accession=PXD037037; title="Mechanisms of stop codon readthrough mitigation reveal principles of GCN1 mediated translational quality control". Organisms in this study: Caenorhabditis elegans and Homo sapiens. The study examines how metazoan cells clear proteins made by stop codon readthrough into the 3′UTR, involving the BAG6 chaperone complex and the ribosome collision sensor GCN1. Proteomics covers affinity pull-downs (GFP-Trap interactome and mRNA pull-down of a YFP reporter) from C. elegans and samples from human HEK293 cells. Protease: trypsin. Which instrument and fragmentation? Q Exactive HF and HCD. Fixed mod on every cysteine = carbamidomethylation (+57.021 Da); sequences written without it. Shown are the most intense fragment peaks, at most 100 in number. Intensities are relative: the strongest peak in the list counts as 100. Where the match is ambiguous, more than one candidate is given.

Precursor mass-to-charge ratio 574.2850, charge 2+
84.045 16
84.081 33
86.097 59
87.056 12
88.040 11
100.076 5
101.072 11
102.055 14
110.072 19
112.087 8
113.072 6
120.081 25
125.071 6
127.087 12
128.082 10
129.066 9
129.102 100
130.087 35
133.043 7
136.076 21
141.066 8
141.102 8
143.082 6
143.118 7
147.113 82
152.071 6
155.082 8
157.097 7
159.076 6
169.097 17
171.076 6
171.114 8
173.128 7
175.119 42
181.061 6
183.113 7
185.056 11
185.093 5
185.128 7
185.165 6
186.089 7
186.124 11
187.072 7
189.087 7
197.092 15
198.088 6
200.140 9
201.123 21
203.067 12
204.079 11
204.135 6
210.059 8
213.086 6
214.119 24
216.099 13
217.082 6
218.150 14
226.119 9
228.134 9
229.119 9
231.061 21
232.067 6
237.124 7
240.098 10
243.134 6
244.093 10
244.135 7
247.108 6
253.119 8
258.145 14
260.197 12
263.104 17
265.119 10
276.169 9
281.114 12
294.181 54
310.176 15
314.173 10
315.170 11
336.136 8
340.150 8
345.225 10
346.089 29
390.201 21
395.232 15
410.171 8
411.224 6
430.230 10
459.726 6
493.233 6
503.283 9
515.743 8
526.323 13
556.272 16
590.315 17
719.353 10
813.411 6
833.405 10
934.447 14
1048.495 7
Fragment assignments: y1 +K = 147.113, y3 +NE = 390.201, y4 +L = 503.283, y5 +S = 590.315, y6 +E = 719.353, y7 +N = 833.405, y8 +T = 934.447, y9 +N = 1048.495, b2 +VN = 214.119, b3 +T = 315.170, y1-H2O = 129.102, y1-NH3 = 130.087, y2-H2O = 258.145, y9-H2O++ = 515.743, b2-NH3 = 197.092, a2 = 186.124, Imm-E-H2O = 84.045, Imm-K-NH3 = 84.081, Imm-L/I = 86.097, Imm-N = 87.056, Imm-E = 102.055
Sequences that fit:
#1 VNTNESLNEK, confident
Modified residues: none; Theoretical neutral mass: 1146.5517 Da; Precursor error: +3.3 ppm; Bonds covered: 8 of 9; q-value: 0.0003; Source protein: Protein EFR3 homolog (efr-3, Q09263); Protein positions: 808-817; Neutral mass: 1146.555 Da